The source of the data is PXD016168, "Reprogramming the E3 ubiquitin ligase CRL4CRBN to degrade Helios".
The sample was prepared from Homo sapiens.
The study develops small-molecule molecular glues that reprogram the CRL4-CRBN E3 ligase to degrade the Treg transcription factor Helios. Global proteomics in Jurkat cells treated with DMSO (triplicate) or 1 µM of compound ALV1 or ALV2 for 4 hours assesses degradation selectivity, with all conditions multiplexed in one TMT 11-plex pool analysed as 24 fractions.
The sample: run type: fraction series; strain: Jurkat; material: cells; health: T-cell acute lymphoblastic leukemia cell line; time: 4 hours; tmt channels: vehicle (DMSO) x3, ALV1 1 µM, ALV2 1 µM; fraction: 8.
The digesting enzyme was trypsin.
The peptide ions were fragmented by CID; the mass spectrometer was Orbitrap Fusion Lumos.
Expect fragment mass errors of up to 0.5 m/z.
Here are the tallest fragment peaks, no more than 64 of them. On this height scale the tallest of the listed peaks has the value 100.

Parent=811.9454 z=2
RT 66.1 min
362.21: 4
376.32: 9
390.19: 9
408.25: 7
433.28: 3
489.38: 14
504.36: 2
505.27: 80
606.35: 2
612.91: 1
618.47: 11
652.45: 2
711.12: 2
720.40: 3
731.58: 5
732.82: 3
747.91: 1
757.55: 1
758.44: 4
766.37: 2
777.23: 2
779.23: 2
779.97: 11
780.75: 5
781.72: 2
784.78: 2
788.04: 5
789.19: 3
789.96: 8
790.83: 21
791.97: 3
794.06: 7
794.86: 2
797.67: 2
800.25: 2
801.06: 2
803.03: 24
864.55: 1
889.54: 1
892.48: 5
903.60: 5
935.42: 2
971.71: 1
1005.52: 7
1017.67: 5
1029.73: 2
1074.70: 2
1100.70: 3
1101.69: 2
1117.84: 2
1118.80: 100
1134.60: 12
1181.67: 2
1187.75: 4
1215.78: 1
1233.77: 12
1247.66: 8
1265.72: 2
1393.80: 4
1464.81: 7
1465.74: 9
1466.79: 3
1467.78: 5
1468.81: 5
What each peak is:
m/z 362.21: a1
m/z 376.32: y1
m/z 390.19: b1
m/z 489.38: y2
m/z 505.27: b2
m/z 606.35: b3
m/z 618.47: y3
m/z 720.40: b4
m/z 731.58: y4
m/z 803.03: p-H2O++
m/z 892.48: b6
m/z 903.60: y6
m/z 1005.52: b7
m/z 1017.67: y7
m/z 1100.70: y8-H2O
m/z 1118.80: y8
m/z 1134.60: b8
m/z 1233.77: y9
m/z 1247.66: b9
Top candidate: [+229.1629]-C[+57.0215]N[+0.9840]TNTAIELK[+229.1629]
Conf.: 99%
Elemental formula: C63[13C]8H121N15[15N]2O23S | Theoretical neutral mass: 1621.8751 Da | Intensity explained: 66% | Protein: Histone acetyltransferase type B catalytic subunit (HAT1, O14929) | Protein positions: 27-36 | Organism: Homo sapiens | Neutral mass: 1621.876 Da | Order taken from the database: T5-A6